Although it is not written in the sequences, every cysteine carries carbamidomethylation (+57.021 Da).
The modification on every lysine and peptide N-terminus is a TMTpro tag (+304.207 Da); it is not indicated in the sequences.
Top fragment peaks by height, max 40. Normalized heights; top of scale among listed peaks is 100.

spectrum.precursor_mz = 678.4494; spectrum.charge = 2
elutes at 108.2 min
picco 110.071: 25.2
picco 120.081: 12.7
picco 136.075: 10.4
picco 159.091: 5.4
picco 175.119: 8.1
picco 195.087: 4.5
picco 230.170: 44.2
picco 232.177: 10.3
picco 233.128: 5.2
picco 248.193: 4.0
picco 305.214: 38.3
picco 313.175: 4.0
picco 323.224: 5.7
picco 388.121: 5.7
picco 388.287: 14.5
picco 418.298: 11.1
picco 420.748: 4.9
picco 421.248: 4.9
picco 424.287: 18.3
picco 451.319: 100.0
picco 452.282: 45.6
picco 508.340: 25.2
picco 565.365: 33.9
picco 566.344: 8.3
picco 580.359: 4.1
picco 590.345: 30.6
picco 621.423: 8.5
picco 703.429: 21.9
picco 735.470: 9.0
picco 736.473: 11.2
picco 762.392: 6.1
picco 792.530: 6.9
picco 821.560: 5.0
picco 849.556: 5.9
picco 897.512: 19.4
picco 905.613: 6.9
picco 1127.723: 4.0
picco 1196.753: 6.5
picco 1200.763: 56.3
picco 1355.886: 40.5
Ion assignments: y1 451.319; y2 508.340; y3 621.423; b1 452.282; b2 565.365; b4 735.470; a1 424.287; parent 1355.886; F immonium 120.081; whole tag 305.214
Peptide matches:
1. FLLGLGK, probability 95%
Modified residues: only the fixed ones; Calculated monoisotopic mass: 1354.8834 Da; Share of listed intensity explained: 48%; Protein match: Cap-specific mRNA (nucleoside-2'-O-)-methyltransferase 1 (Cmtr1, Q9DBC3); Location: 601-607; Measured neutral mass: 1354.884 Da

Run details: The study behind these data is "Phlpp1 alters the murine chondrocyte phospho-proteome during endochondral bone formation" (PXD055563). The specimen is from Mus musculus. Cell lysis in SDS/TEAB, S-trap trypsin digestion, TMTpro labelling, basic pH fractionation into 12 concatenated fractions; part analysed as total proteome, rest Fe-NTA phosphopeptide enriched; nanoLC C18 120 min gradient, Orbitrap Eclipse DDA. Proteins were digested with trypsin.